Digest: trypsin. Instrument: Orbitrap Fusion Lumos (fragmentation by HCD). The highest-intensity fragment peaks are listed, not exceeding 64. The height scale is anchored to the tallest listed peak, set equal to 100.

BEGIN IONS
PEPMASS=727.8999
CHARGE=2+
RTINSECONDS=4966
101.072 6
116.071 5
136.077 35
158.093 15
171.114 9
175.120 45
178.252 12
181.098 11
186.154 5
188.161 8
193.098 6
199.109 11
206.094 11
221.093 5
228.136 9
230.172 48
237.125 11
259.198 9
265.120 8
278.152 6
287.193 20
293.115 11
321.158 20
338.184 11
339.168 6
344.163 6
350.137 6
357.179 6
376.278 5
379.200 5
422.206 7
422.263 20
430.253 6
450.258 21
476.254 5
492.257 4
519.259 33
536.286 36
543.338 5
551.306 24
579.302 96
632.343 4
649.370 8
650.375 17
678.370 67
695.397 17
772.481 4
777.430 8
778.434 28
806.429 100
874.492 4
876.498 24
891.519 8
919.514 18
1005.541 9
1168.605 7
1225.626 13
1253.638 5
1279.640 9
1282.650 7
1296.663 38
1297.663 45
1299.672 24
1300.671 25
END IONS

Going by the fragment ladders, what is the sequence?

Taking the precursor at m/z 727.8999 with its charge of 2+, we get a neutral mass of 1453.785 Da.

From a start of water plus a proton (19.018), the y ions read from the C-terminal end:
y1 175.120: +156.102 = R
y2 338.184: +163.064 = Y
y4 536.286: +198.102 = maybe P + T; order not shown
y5 649.370: +113.084 = L/I
y6 777.430: +128.060 = Q
y7 876.498: +99.068 = V
y8 1005.541: +129.043 = E
y9 1168.605: +163.064 = Y
Between the last y ion and the whole peptide (MH+): 286.19 = G with the terminal +229.16

The b ions, taken from the N-terminus, build up from a proton (1.007):
b1 287.193: +286.186 = G with the terminal +229.16
b2 450.258: +163.065 = Y
b3 579.302: +129.044 = E
b4 678.370: +99.068 = V
b5 806.429: +128.059 = Q
b6 919.514: +113.085 = L/I

What the steps support is (tmt)-GYEVQL[198.102 Da]YR; they leave the rest open. I and L are not distinguished.

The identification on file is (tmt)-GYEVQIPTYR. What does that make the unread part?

The gap of 198.102 is PT, calculated 198.100.
Total: 1453.777 Da calculated, 1453.785 Da from the precursor.

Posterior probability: 99%
Fragment assignments: 175.12 y1 | 338.18 y2 | 536.29 y4 | 649.37 y5 | 777.43 y6 | 876.50 y7 | 1005.54 y8 | 1168.61 y9 | 287.19 b1 | 450.26 b2 | 579.30 b3 | 678.37 b4 | 806.43 b5 | 919.51 b6 | 158.09 y1-17 | 321.16 y2-17 | 422.21 y3-17 | 519.26 y4-17 | 632.34 y5-17 | 259.20 a1 | 422.26 a2 | 551.31 a3 | 650.38 a4 | 778.43 a5 | 891.52 a6 | 171.11 internal PT-28 | 181.10 internal PT-18 | 199.11 internal PT | 228.14 internal VQ | 237.13 internal TY-28 | 265.12 internal TY | 293.12 internal YE | 339.17 internal EVQ-18 | 357.18 internal EVQ | 101.07 immonium Q | 136.08 immonium Y | 230.17 intact tag